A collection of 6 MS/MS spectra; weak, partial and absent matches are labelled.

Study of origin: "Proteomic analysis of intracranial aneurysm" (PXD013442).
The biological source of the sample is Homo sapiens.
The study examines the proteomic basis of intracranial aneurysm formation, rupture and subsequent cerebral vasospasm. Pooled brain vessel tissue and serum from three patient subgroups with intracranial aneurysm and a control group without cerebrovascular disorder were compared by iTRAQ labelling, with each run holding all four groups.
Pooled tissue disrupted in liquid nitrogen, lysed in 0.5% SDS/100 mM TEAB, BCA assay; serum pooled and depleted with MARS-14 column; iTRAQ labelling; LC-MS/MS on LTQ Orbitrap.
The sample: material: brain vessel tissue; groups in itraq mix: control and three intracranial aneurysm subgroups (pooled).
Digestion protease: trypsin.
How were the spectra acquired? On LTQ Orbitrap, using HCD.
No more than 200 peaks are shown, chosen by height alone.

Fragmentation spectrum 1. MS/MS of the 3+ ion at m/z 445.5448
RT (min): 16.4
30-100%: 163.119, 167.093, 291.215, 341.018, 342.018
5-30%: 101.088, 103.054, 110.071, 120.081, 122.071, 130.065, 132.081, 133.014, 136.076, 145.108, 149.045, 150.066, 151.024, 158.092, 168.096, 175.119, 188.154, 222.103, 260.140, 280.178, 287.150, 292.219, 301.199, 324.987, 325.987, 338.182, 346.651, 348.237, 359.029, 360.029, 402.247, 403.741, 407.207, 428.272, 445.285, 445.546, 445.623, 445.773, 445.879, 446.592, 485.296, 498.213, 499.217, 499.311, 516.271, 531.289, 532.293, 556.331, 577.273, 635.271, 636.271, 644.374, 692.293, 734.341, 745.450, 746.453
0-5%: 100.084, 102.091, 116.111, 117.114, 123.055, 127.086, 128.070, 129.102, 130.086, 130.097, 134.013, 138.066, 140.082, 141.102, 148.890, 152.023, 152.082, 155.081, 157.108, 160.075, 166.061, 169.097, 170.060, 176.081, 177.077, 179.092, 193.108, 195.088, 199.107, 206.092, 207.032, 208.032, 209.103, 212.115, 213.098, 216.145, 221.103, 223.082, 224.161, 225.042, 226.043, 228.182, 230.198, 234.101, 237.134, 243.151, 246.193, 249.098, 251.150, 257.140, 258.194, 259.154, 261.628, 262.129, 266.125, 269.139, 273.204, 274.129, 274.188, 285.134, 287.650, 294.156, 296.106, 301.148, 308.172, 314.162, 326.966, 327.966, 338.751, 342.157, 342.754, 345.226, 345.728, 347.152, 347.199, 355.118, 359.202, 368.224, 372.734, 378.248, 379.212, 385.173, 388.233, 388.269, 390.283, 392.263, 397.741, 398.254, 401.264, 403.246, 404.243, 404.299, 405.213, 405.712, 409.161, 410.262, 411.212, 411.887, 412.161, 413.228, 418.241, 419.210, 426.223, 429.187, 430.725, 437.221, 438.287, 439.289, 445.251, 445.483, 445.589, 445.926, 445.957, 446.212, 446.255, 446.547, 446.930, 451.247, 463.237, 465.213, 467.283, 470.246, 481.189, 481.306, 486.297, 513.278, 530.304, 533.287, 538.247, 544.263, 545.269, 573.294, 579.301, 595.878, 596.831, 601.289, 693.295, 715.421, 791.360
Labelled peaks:
ion	m/z
y1	175.12
y2	338.18
y3	498.21
y4	635.27
y5	734.34
y7 2+	538.25
b1	260.14
b2	407.21
b3	601.29
b3 2+	301.15
b5 2+	419.21
y1-H2O	157.11
y1-NH3	158.09
y3-NH3	481.19
a2	379.21
a3	573.29
precursor 3+	445.55
immonium H	110.07
immonium F	120.08
immonium Y	136.08
whole tag	145.11
tag reporter	116.11
tag reporter	117.11
y3 isotope	499.22
y4 isotope	636.27
Candidate: [iTRAQ4plex]-DFH[Carbamidomethyl]VHC[Carbamidomethyl]YR, probability 70% / [iTRAQ4plex]-DFHVH[Carbamidomethyl]C[Carbamidomethyl]YR, probability 5%
Precursor neutral mass: 1333.613 Da

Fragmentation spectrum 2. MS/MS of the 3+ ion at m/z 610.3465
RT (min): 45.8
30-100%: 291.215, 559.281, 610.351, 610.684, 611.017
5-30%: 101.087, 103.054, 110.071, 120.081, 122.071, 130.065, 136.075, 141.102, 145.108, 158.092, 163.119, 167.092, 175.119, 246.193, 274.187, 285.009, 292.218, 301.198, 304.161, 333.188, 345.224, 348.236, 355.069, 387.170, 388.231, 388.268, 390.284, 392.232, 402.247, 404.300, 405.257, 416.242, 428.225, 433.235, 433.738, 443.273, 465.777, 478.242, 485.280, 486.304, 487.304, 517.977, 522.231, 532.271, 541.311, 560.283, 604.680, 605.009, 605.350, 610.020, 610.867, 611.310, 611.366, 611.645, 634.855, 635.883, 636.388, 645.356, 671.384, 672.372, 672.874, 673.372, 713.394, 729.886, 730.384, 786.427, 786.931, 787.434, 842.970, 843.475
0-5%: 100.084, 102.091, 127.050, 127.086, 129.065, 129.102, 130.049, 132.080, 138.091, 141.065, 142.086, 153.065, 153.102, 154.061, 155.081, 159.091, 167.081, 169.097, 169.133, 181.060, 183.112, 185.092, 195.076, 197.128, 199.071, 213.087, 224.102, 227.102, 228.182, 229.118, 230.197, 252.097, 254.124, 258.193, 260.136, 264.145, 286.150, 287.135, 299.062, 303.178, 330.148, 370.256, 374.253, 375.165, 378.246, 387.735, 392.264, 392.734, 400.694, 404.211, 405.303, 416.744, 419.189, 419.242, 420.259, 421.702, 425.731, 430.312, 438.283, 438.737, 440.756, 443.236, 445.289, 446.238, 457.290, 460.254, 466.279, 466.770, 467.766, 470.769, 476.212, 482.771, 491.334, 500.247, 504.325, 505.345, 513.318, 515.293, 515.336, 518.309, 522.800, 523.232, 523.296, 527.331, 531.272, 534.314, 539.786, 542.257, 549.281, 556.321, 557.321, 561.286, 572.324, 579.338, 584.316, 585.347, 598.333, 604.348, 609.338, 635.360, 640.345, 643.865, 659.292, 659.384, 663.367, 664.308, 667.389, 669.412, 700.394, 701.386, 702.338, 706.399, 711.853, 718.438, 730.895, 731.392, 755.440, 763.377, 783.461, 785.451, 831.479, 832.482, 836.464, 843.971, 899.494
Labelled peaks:
ion	m/z
y1	175.12
y3	333.19
y5	559.28
y6	831.48
y6 2+	416.24
y7 2+	465.78
y8 2+	522.80
y9 2+	579.34
y11 2+	729.89
y12 2+	786.43
b1	258.19
b3	486.30
b4	672.37
b5	785.45
b6	899.49
b8 2+	635.88
y1-NH3	158.09
y5-NH3	542.26
y10-H2O 2+	663.37
a1	230.20
precursor-H2O 3+	604.35
precursor-NH3 3+	604.68
precursor 3+	610.35
int. K[iTRAQ4plex]PEG	556.32
whole tag	145.11
y6 2+ isotope	416.74
y7 2+ isotope	466.28
b3 isotope	487.30
y5 isotope	560.28
y5 2nd isotope	561.29
precursor-NH3 3+ isotope	605.01
precursor 3+ isotope	610.68
precursor 3+ 2nd isotope	611.02
b8 2+ isotope	636.39
b4 isotope	673.37
y11 2+ isotope	730.38
y12 2+ isotope	786.93
y12 2+ 2nd isotope	787.43
y6 isotope	832.48
Candidate: [iTRAQ4plex]-IIDE[Carbamidomethyl]LNVK[iTRAQ4plex]PEGTR, probability 75%
Precursor neutral mass: 1828.018 Da

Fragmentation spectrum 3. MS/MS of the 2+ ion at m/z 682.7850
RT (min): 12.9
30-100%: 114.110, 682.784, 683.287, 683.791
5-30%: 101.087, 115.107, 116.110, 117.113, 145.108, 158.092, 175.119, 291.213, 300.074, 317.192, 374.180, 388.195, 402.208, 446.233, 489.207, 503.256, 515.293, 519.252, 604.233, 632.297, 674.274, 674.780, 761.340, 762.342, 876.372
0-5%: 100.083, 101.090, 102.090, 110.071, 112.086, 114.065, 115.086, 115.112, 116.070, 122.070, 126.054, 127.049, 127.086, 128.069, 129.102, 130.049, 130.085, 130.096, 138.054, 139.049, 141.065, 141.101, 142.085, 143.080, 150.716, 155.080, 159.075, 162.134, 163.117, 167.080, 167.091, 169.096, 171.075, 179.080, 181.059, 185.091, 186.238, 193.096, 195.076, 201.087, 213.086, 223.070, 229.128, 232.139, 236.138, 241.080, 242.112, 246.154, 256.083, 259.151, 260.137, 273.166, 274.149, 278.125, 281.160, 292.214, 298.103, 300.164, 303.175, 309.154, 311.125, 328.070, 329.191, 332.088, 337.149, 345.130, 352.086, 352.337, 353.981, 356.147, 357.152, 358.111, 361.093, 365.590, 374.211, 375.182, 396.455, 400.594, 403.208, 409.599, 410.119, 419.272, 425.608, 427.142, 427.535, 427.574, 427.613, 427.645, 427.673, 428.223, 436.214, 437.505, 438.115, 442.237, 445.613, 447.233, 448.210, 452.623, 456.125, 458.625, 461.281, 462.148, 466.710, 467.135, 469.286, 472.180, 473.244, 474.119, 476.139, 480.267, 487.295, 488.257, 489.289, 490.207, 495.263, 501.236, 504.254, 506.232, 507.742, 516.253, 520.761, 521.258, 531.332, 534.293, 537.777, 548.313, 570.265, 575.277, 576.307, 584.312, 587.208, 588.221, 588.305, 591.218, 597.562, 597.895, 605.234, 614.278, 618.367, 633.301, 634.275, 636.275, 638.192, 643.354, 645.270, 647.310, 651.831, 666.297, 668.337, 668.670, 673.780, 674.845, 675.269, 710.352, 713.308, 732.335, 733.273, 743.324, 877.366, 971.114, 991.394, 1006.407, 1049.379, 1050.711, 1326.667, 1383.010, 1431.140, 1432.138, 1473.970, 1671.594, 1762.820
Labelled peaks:
ion	m/z
y1	175.12
y2	246.15
y3	317.19
y4	503.26
y5	632.30
y6	761.34
y7	876.37
y8	991.39
b1	259.15
b2	374.18
b3	489.21
b4	604.23
b5	733.27
y1-NH3	158.09
y2-NH3	229.13
y3-NH3	300.16
y6-H2O	743.32
b2-NH3	357.15
b3-NH3	472.18
b4-NH3	587.21
precursor-H2O 2+	673.78
precursor-NH3 2+	674.27
precursor 2+	682.78
int. AA-CO	115.09
int. AA	143.08
immonium R-NH3	112.09
whole tag	145.11
tag reporter	114.11
tag reporter	115.11
tag reporter	115.11
tag reporter	116.11
tag reporter	117.11
b2 isotope	375.18
b3 isotope	490.21
b4 isotope	605.23
y5 isotope	633.30
precursor-NH3 2+ isotope	674.78
precursor 2+ isotope	683.29
precursor 2+ 2nd isotope	683.79
y6 isotope	762.34
Candidate: [iTRAQ4plex]-NDDDEEE[Carbamidomethyl]AAR, probability 40% / [iTRAQ4plex]-NDDDEE[Carbamidomethyl]EAAR, probability 35%
Precursor neutral mass: 1363.555 Da

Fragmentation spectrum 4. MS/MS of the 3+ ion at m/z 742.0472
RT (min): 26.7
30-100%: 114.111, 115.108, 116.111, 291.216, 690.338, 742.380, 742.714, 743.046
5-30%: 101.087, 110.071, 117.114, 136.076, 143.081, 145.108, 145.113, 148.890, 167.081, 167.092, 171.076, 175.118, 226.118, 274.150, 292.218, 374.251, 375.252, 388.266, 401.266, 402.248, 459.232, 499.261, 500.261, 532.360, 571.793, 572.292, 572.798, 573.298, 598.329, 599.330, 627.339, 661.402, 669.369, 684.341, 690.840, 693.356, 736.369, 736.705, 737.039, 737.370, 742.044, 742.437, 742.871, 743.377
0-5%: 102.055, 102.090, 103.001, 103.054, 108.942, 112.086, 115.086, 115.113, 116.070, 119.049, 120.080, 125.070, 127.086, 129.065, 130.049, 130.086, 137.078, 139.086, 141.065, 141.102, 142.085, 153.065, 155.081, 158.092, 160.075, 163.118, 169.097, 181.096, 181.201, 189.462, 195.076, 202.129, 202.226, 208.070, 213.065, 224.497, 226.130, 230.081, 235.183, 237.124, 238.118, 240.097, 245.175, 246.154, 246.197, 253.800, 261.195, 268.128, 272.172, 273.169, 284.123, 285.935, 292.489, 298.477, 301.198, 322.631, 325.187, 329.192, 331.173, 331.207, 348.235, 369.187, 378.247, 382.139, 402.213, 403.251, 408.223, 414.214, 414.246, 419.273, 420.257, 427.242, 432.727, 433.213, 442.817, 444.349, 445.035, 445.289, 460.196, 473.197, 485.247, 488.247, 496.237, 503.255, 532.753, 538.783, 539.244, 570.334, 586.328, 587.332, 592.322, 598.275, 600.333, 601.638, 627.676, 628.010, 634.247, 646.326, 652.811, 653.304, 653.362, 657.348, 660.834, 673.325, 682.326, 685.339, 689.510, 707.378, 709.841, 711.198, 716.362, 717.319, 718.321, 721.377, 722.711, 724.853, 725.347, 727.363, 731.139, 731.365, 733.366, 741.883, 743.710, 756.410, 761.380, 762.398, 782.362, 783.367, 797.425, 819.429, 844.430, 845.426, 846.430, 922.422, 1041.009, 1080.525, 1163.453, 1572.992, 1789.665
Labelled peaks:
ion	m/z
y1	291.22
y2	419.27
y3	532.36
y4	661.40
y4 2+	331.21
b1	273.17
b2	402.21
b4	717.32
b9 2+	724.85
b10 2+	782.36
y2-H2O	401.27
y2-NH3	402.25
a1	245.18
precursor-NH3 3+	736.37
precursor 3+	742.04
immonium E	102.06
tag reporter	114.11
tag reporter	115.11
tag reporter	115.11
tag reporter	116.11
tag reporter	117.11
y1 isotope	292.22
y2-NH3 isotope	403.25
Candidate: [iTRAQ4plex]-QEE[Carbamidomethyl]EMQAK[iTRAQ4plex]EDELQK[iTRAQ4plex], probability 25% / [iTRAQ4plex]-QEEE[Carbamidomethyl]MQAK[iTRAQ4plex]EDELQK[iTRAQ4plex], probability 25% / [iTRAQ4plex]-QE[Carbamidomethyl]EEMQAK[iTRAQ4plex]EDELQK[iTRAQ4plex], probability 20%
Precursor neutral mass: 2223.120 Da

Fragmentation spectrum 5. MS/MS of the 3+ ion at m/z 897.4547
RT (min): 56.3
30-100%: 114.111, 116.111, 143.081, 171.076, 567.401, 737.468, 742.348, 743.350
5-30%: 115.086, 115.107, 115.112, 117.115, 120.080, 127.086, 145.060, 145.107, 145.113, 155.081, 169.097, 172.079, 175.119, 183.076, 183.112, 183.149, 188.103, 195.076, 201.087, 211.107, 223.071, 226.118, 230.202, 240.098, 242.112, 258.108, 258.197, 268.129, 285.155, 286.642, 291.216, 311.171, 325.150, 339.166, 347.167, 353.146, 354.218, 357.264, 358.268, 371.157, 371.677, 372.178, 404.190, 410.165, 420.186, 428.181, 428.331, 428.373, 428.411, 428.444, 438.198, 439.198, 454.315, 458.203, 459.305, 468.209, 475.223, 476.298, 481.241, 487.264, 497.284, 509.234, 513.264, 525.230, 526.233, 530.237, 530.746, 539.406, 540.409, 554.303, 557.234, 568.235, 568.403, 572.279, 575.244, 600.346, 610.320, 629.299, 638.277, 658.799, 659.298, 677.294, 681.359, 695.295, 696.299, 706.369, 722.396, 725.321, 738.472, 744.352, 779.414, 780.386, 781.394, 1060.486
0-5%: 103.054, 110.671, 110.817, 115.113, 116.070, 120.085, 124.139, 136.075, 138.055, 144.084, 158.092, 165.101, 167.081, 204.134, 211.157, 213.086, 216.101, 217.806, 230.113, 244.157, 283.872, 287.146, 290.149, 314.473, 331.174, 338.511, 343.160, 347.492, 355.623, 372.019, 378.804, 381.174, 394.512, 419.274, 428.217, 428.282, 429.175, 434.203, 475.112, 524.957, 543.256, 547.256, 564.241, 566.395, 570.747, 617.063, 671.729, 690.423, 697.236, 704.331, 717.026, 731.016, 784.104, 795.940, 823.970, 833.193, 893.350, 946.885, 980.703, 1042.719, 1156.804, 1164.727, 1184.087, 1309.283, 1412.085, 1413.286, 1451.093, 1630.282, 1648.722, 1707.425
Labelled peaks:
ion	m/z
y1	175.12
y2	290.15
y3	347.17
y4	475.22
y5	572.28
y5 2+	286.64
y6	629.30
y7	742.35
y7 2+	371.68
y13 2+	658.80
b1	258.20
b2	357.26
b3	454.32
b4	567.40
b6	737.47
y1-NH3	158.09
y4-NH3	458.20
y7-NH3	725.32
a1	230.20
a4	539.41
int. GAE-H2O	240.10
int. P[Oxidation]GA	242.11
int. GAE	258.11
int. P[Oxidation]GP	268.13
int. GPP[Oxidation]G	325.15
int. PP[Oxidation]GA	339.17
int. P[Oxidation]GAE	371.16
int. P[Oxidation]GPP[Oxidation]	381.17
int. P[Oxidation]GAEG	428.18
int. P[Oxidation]GPP[Oxidation]G	438.20
int. PP[Oxidation]GAE	468.21
int. P[Oxidation]GPP[Oxidation]GA	509.23
int. PP[Oxidation]GAEG	525.23
int. P[Oxidation]GPQGD	568.24
int. P[Oxidation]GSP[Oxidation]GF	575.24
immonium F	120.08
tag reporter	114.11
tag reporter	115.11
tag reporter	115.11
tag reporter	115.11
tag reporter	116.11
tag reporter	117.12
y5 2+ isotope	287.15
b2 isotope	358.27
y7 2+ isotope	372.18
int. P[Oxidation]GPP[Oxidation]G isotope	439.20
int. PP[Oxidation]GAEG isotope	526.23
a4 isotope	540.41
b4 isotope	568.40
y13 2+ isotope	659.30
b6 isotope	738.47
y7 isotope	743.35
y7 2nd isotope	744.35
Candidate: [iTRAQ4plex]-IVPLP[Oxidation]GPP[Oxidation]GAEGLP[Oxidation]GSP[Oxidation]GFP[Oxidation]GPQGDR, probability 70%
Precursor neutral mass: 2689.342 Da

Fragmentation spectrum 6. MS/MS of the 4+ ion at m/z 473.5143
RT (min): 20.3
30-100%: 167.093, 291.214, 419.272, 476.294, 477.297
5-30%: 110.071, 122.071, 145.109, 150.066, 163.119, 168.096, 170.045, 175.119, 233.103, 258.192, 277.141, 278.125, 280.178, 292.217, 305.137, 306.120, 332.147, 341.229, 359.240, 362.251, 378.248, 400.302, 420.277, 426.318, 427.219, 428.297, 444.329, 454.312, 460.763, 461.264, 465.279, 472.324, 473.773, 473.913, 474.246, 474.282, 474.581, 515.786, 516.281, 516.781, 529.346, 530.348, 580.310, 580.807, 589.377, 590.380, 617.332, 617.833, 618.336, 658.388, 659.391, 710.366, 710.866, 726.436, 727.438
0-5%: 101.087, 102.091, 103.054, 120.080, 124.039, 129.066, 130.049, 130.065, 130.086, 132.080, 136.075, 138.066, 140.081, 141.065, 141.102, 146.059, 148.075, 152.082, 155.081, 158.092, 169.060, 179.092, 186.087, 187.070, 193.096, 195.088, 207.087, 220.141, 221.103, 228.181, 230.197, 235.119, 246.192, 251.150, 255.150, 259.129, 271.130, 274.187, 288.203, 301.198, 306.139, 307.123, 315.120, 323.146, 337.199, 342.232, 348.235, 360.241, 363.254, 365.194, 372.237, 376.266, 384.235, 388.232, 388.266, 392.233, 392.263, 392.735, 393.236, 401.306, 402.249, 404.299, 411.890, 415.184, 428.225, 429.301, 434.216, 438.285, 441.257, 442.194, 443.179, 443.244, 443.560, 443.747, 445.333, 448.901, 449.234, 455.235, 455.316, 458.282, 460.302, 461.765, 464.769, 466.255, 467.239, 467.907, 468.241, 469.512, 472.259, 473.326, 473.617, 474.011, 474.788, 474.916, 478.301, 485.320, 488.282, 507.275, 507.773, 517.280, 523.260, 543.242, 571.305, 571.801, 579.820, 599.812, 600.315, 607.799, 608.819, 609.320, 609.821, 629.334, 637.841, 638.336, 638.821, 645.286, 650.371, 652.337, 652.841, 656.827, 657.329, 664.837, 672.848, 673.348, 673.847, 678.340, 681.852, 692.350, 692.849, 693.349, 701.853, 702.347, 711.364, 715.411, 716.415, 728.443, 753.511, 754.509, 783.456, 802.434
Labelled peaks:
ion	m/z
y1	291.21
y2	362.25
y3	419.27
y4	476.29
y5	589.38
y6	726.44
y7 2+	460.76
y10 2+	617.33
y10 3+	411.89
y11 2+	681.85
y12 2+	710.37
b1	258.19
b2	359.24
b4	529.35
b5	658.39
b6	715.41
y1-NH3	274.19
y3-NH3	402.25
y4-H2O	458.28
y8-NH3 2+	516.28
y9-NH3 2+	580.31
y10-NH3 2+	608.82
y11-H2O 2+	672.85
y12-NH3 2+	701.85
b2-H2O	341.23
b3-H2O	454.31
a1	230.20
a3	444.33
int. GA	129.07
int. GQ-CO	158.09
int. GE-H2O	169.06
int. GQ	186.09
int. GE	187.07
int. HL	251.15
int. QH[Carbamidomethyl]	323.15
int. H[Carbamidomethyl]H	332.15
int. HLGG	365.19
immonium H	110.07
whole tag	145.11
y1 isotope	292.22
b2-H2O isotope	342.23
b2 isotope	360.24
y2 isotope	363.25
y3 isotope	420.28
a3 isotope	445.33
b3-H2O isotope	455.32
y7 2+ isotope	461.26
y7 2+ 2nd isotope	461.77
y4 isotope	477.30
y4 2nd isotope	478.30
y8-NH3 2+ isotope	516.78
y8-NH3 2+ 2nd isotope	517.28
b4 isotope	530.35
y9-NH3 2+ isotope	580.81
y5 isotope	590.38
y10-NH3 2+ isotope	609.32
y10-NH3 2+ 2nd isotope	609.82
y10 2+ isotope	617.83
y10 2+ 2nd isotope	618.34
b5 isotope	659.39
y11-H2O 2+ isotope	673.35
y11-H2O 2+ 2nd isotope	673.85
y12 2+ isotope	710.87
y12 2+ 2nd isotope	711.36
b6 isotope	716.42
y6 isotope	727.44
y6 2nd isotope	728.44
Candidate: [iTRAQ4plex]-LTIGEGQQH[Carbamidomethyl]HLGGAK[iTRAQ4plex], probability 50% / [iTRAQ4plex]-LTIGEGQQHH[Carbamidomethyl]LGGAK[iTRAQ4plex], probability 20%
Precursor neutral mass: 1890.028 Da